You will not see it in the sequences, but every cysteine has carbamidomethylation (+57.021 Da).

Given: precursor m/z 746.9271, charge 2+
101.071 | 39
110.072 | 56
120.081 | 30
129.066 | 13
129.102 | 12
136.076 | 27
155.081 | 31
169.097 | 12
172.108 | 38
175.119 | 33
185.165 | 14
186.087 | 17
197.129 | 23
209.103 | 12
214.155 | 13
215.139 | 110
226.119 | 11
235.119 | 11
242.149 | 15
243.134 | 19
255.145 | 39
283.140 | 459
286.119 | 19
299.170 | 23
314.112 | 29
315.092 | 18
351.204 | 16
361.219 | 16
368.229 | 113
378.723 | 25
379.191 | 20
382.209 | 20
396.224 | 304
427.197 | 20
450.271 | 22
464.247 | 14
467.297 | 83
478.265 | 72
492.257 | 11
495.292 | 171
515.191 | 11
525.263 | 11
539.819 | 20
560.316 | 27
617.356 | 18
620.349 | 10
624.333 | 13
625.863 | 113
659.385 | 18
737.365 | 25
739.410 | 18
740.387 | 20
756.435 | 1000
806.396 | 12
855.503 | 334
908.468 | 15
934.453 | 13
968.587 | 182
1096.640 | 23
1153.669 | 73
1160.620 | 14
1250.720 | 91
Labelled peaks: 175.119 [y1]; 361.219 [y3]; 560.316 [y5]; 659.385 [y6]; 756.435 [y7]; 378.723 [y7^2+]; 855.503 [y8]; 968.587 [y9]; 1096.640 [y10]; 1153.669 [y11]; 1250.720 [y12]; 625.863 [y12^2+]; 243.134 [b2]; 525.263 [b5]; 739.410 [y7-NH3]; 539.819 [y10-H2O^2+]; 617.356 [y12-NH3^2+]; 215.139 [a2]; 155.081 [int PG]; 186.087 [int GQ]; 197.129 [int VP]; 214.155 [int QI-CO]; 242.149 [int QI]; 283.140 [int PGQ]; 299.170 [int GQI]; 396.224 [int IPGQ]; 495.292 [int PGQIV]; 101.071 [imm(Q)]
ID: EIPGQIVPVAQSVR, probability 0.99
Modifications: none
Formula: C66H113N19O20
Monoisotopic mass: 1491.8409 Da
Backbone bonds with an ion: 10 of 13
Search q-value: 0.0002
Precursor neutral mass: 1491.840 Da
Residues the ladder does not order: E1-I2, A10-Q11, S12-V13

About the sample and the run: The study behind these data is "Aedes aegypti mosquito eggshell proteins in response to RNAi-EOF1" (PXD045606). The sample material stems from Aedes aegypti aegypti. Sample conditions: material: eggshell from mature ovarian follicles; extract: 6 M guanidine hydrochloride extraction, gel band; time: 4 days after blood meal. Proteins were digested with trypsin. Measured on Q Exactive Plus.